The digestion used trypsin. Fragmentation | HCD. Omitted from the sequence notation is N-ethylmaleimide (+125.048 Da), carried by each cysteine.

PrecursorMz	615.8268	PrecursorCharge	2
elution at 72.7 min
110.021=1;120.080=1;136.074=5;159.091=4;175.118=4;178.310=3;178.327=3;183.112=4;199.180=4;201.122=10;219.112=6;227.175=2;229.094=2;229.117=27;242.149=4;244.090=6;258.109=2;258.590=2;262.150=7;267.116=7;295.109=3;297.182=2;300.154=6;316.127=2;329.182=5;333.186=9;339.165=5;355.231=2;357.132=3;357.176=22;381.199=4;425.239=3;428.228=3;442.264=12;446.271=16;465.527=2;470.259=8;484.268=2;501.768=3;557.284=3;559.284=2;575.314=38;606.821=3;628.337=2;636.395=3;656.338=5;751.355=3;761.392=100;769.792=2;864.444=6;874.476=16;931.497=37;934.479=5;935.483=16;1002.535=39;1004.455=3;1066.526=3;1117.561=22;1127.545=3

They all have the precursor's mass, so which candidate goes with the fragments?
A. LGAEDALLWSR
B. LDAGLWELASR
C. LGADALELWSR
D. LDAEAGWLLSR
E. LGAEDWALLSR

Candidate B: LDAGLWELASR.

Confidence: firm, 99%
Ions assigned:
imm. W: 159.091
y1+: 175.118
a2+: 201.122
b2+: 229.117
int(AGL): 242.149
int(DAG): 244.090
y2+: 262.150
b3+: 300.154
int(WE): 316.127
a4+: 329.182
y3+: 333.186
b4-H2O+: 339.165
b4+: 357.176
y6++: 381.199
int(AGLW): 428.228
a5+: 442.264
y4+: 446.271
b5+: 470.259
y9++: 501.768
y10++: 559.284
y5+: 575.314
precursor-H2O++: 606.821
b6+: 656.338
y6+: 761.392
y7+: 874.476
y8+: 931.497
y9+: 1002.535
y10+: 1117.561